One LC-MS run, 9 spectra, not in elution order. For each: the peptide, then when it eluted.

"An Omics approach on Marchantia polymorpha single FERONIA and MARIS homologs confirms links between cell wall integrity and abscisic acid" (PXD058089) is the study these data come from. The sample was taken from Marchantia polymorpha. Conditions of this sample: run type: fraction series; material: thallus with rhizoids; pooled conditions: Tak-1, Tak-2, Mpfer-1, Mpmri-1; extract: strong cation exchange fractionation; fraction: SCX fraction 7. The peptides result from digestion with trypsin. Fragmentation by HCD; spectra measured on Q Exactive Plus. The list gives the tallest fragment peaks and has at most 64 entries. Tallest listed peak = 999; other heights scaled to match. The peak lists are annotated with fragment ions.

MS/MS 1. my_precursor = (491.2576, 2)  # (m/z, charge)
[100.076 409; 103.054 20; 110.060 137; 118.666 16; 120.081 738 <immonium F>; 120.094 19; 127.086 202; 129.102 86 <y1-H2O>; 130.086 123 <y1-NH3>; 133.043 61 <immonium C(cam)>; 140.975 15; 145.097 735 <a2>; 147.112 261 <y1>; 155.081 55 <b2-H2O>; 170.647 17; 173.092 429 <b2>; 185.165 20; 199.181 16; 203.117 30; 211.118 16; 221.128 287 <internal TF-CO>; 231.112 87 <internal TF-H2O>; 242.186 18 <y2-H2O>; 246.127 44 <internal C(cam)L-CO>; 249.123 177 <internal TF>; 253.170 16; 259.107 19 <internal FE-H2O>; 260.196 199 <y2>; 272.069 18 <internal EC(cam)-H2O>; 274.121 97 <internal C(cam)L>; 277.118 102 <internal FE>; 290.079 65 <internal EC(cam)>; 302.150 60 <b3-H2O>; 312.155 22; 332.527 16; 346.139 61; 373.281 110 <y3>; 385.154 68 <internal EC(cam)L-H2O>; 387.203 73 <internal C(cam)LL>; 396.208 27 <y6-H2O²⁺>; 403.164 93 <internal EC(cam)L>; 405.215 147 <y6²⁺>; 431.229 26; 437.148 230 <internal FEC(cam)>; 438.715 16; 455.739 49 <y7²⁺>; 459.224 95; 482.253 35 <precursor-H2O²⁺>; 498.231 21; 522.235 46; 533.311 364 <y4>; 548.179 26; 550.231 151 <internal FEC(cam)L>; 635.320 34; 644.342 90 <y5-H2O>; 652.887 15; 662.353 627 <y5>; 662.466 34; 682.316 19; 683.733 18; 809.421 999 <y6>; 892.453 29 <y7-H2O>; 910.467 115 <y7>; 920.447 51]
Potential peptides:
1. ATFEC(cam)LLK - 0.99
RT: 68.5 min

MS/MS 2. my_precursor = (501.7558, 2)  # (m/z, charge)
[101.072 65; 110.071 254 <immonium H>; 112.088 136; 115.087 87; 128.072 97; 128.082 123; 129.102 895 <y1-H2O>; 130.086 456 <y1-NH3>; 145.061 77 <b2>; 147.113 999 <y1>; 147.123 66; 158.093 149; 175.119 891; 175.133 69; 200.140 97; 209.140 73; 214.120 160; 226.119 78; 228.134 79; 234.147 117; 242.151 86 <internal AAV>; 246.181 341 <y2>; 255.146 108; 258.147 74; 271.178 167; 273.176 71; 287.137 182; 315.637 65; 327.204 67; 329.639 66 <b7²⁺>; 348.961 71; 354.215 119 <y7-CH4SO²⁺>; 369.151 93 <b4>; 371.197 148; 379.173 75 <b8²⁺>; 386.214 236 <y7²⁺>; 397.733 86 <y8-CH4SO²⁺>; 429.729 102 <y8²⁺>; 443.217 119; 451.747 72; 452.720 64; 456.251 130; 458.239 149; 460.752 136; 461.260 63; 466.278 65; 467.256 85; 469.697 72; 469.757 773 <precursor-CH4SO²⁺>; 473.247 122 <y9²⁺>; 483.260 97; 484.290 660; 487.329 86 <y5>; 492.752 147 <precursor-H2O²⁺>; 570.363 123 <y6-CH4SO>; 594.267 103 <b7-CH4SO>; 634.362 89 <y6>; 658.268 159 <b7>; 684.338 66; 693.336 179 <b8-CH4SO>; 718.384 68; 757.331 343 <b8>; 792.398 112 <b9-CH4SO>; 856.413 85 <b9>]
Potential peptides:
1. GSSHM(ox)AAVVK - 0.99
RT: 5.2 min

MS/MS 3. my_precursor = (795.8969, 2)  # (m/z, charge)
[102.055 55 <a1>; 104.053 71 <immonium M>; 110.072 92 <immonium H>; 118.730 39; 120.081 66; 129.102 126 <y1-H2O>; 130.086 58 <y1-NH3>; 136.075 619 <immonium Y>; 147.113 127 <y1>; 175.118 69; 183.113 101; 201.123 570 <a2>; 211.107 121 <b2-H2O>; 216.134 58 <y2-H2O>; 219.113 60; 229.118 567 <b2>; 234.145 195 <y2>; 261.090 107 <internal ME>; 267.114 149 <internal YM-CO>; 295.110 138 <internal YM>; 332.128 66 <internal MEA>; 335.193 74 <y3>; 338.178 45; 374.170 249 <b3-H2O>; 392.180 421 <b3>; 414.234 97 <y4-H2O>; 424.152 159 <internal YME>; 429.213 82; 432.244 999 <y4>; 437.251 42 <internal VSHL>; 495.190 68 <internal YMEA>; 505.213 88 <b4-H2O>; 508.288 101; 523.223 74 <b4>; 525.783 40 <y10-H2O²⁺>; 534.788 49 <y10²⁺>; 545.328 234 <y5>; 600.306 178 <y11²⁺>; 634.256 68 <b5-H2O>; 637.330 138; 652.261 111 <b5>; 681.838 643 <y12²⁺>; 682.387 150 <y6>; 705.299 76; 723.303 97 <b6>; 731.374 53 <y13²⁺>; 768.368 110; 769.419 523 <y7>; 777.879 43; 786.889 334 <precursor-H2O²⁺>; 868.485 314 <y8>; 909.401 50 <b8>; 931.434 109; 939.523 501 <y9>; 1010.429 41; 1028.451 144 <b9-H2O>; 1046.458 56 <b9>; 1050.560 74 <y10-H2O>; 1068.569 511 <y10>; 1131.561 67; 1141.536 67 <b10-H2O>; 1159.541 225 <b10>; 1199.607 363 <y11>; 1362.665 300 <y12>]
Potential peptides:
1. EVYMEAVSHLPTSK - 0.99
RT: 66.5 min

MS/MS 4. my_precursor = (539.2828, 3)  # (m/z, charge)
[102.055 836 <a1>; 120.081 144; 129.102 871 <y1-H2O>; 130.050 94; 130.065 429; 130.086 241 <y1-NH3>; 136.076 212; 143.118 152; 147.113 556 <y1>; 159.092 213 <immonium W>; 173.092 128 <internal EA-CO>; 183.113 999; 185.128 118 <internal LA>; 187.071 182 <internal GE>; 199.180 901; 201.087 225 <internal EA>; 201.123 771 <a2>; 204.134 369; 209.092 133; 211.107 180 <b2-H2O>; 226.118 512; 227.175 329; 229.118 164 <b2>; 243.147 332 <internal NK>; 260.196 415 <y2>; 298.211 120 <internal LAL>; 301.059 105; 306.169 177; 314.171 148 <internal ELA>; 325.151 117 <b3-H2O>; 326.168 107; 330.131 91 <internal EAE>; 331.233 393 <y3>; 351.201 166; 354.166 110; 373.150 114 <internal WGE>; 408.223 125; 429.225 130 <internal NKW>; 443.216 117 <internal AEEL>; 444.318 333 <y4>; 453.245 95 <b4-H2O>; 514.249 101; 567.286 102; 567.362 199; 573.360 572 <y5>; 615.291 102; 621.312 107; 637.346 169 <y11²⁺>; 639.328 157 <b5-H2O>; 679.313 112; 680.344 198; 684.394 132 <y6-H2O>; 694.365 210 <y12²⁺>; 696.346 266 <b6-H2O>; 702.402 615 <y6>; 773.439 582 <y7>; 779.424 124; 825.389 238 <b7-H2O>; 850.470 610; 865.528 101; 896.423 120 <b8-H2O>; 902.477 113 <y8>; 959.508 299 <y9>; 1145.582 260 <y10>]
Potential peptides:
1. EVNKWGEAEELALK - 0.99
RT: 68.9 min

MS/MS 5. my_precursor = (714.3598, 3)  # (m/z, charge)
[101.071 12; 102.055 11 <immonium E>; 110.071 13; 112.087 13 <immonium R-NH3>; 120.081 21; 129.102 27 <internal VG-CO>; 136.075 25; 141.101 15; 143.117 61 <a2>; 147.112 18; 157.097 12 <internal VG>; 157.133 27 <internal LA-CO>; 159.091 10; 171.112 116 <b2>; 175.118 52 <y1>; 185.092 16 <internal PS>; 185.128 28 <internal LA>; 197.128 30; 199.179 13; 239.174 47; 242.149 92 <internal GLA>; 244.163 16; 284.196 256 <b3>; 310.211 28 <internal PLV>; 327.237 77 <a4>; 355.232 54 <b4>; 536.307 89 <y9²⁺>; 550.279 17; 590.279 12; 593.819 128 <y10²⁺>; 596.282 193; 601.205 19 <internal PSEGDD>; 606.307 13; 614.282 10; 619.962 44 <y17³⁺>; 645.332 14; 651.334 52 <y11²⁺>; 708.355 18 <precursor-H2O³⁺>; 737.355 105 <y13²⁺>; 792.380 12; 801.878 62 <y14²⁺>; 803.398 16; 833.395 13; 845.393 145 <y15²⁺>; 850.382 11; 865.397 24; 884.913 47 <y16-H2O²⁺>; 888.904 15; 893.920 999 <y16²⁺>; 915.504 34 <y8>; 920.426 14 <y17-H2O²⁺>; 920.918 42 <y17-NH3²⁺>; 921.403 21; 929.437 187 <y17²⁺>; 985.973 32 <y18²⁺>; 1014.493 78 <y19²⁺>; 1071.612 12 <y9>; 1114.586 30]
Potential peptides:
1. LGLAPSEGDDDRPLVGC(cam)ITR - 0.99
RT: 74.9 min

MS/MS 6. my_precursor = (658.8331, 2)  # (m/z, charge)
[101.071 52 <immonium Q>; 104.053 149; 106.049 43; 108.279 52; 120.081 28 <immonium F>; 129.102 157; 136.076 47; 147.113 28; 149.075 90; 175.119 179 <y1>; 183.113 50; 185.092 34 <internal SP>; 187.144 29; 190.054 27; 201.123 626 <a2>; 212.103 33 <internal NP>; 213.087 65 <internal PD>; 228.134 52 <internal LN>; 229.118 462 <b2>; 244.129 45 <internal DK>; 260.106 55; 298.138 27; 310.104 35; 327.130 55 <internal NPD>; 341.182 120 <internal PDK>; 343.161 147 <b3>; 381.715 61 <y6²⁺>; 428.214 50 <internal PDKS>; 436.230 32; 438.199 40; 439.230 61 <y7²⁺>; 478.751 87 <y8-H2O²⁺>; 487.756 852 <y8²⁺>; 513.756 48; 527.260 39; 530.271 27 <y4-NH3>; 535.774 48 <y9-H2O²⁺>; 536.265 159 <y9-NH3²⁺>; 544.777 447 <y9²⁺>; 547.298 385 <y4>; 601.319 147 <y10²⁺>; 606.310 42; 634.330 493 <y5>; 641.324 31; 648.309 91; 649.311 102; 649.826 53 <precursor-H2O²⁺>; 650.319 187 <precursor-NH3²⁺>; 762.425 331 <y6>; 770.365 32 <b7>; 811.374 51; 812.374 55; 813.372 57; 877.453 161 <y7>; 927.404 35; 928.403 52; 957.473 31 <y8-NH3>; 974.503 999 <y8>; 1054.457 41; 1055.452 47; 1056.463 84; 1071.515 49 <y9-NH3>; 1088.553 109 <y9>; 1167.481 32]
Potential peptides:
1. DLNPDKSPFQR - 0.99
Likely also present: MQQDYPDNFR [z=2] - b2 260.106, y3 436.230, y5 648.309, y6 811.374, y8 1054.457
RT: 47.8 min

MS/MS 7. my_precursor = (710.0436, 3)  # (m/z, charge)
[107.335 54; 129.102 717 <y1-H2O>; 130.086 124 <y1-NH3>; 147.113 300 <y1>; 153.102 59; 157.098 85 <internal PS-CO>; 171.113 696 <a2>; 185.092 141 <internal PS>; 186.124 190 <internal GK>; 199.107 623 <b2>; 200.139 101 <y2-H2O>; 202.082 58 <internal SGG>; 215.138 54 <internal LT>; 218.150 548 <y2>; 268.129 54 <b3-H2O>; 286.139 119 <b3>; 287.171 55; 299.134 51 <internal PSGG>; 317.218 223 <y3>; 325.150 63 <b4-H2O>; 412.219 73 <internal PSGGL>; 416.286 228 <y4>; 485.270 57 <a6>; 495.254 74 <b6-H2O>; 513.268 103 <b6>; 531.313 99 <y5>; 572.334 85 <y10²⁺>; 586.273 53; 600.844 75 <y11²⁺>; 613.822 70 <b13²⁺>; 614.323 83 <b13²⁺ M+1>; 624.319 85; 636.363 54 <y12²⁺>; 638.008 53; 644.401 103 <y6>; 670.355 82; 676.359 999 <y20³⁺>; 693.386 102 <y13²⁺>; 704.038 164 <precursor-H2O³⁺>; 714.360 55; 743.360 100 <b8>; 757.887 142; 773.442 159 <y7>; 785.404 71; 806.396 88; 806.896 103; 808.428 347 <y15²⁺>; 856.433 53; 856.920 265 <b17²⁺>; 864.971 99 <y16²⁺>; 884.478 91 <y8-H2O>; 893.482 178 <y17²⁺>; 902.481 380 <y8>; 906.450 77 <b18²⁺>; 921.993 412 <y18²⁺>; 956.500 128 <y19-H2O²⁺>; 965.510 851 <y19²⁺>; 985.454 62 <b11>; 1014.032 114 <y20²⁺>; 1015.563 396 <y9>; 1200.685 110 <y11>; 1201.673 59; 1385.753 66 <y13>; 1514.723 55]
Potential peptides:
1. TPSGGLTENAGKIEELDVVAK - 0.99
RT: 75.0 min

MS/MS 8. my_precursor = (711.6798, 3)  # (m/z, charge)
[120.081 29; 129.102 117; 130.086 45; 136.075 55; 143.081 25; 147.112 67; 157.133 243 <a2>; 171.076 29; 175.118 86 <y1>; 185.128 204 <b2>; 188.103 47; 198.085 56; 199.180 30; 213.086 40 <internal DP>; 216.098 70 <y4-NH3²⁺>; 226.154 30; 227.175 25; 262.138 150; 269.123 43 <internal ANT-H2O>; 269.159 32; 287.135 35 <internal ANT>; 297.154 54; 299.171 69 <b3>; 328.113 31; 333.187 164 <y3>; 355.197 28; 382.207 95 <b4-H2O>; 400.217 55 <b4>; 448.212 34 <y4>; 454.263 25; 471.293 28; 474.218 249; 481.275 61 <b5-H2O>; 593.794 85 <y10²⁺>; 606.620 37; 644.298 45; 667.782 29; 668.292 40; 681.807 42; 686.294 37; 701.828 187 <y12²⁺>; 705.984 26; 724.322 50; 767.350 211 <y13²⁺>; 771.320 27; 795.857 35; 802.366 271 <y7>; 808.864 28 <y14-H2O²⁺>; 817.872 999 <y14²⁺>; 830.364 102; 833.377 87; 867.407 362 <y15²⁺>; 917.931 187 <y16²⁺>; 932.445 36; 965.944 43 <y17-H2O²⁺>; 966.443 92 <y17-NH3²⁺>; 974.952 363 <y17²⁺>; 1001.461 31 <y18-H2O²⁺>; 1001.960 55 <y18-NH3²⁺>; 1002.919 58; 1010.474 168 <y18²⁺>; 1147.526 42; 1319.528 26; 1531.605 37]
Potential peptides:
1. LANTVTMSELRDPQEDSAR - 0.99
RT: 61.6 min

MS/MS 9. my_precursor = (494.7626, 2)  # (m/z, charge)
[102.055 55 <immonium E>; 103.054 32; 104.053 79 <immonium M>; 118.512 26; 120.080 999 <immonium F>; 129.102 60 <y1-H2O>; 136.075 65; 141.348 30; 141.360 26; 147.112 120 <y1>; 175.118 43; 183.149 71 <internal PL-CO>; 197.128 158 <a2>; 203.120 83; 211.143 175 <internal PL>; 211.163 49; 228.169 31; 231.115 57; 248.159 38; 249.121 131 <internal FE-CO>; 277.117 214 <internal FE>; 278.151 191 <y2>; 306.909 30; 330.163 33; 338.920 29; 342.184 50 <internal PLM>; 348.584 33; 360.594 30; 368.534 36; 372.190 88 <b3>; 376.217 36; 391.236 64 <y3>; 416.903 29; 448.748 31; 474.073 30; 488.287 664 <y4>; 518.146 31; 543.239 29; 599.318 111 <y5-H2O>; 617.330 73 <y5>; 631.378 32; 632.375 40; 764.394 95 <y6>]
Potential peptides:
1. (pyro)-QLFEPLMK - 0.99
RT: 90.6 min